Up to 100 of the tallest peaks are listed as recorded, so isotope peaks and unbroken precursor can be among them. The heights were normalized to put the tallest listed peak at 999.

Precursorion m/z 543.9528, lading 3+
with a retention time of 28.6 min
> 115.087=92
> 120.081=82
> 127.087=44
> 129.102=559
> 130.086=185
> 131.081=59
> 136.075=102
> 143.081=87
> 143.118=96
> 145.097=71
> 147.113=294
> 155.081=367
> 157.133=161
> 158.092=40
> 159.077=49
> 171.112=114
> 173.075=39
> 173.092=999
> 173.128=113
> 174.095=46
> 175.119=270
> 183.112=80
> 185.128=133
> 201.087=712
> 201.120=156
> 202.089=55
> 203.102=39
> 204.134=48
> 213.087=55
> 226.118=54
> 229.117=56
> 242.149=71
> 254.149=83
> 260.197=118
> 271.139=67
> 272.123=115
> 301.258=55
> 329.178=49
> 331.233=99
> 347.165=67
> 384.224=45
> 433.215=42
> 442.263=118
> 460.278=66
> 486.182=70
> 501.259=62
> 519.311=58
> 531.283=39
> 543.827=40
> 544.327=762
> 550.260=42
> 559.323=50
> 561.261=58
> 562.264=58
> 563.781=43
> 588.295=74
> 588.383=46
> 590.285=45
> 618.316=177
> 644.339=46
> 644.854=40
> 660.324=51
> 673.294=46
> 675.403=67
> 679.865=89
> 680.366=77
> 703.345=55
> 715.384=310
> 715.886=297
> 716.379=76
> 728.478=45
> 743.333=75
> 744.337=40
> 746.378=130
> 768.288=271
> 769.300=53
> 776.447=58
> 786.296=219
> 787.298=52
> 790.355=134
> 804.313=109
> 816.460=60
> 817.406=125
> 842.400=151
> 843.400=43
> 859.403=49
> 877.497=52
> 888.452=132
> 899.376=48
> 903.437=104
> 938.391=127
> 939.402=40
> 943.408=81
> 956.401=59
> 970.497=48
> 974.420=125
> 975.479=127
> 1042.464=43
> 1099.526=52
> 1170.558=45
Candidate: AEAAGREEEVKEALK
Confidence in the match: 99%
Modified residues: none
Calculated mass: 1628.8370 Da
Bonds covered: 7 of 14
Source protein: aspartate--tRNA ligase (PANT1444_LOCUS3949, A0A7S0E792)
Annotation: 173.092 a2, 201.087 b2, 129.102 y1-H2O, 715.384 y13++, 715.886 y13++ isotope, 147.113 y1, 130.086 y1-NH3, 442.263 y4-H2O, 260.197 y2, 272.123 b3, 331.233 y3, 679.865 y12++, 943.408 b9, 680.366 y12++ isotope, 460.278 y4, 202.089 b2 isotope, 329.178 int(KEA), 174.095 a2 isotope

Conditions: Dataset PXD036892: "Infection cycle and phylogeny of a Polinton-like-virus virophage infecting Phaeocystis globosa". Sample details: method: Q Exactive HF. Proteins were cut into peptides with trypsin. Fragmented by HCD.